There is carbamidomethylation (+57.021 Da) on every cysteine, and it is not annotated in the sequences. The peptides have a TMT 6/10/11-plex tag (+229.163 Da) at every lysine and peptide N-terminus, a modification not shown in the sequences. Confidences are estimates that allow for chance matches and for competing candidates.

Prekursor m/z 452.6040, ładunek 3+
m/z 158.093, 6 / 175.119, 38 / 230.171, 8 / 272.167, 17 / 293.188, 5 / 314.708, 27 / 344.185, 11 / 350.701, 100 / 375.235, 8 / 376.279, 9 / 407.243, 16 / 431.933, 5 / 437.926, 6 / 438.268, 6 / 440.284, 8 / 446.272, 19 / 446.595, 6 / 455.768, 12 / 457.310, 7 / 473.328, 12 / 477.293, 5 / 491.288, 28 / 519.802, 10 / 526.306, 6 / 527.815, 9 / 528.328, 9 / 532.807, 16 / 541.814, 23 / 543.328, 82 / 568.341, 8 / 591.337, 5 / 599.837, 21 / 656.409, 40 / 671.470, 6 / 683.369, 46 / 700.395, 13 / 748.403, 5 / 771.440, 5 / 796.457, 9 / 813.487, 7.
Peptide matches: {"RAQDLPATVR": "99%"}
Modified residues: only the fixed ones
Formula: C55[13C]4H103N18[15N]O17
Error: +1.3 ppm
Backbone bonds with an ion: 8 of 9
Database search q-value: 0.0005
Organism: Chlamydomonas reinhardtii
Measured neutral mass: 1354.790 Da
Annotation:
* 175.119 = y1
* 375.235 = y3
* 446.272 = y4
* 543.328 = y5
* 272.167 = y5++
* 656.409 = y6
* 771.440 = y7
* 457.310 = b2
* 293.188 = b3++
* 700.395 = b4
* 350.701 = b4++
* 813.487 = b5
* 407.243 = b5++
* 455.768 = b6++
* 491.288 = b7++
* 541.814 = b8++
* 158.093 = y1-NH3
* 526.306 = y5-NH3
* 440.284 = b2-NH3
* 568.341 = b3-NH3
* 683.369 = b4-NH3
* 796.457 = b5-NH3
* 532.807 = b8-H2O++
* 446.595 = precursor-H2O+++
* 230.171 = cleaved tag

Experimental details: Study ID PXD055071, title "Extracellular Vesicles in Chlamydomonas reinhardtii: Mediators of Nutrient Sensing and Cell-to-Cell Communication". Organism: Chlamydomonas reinhardtii. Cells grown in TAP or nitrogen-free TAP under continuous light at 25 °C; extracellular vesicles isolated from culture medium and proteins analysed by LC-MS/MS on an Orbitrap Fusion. Experimental condition: material: extracellular vesicles from culture medium. Proteolysis: trypsin. Instrument used: Orbitrap Fusion. Fragmentation used: HCD.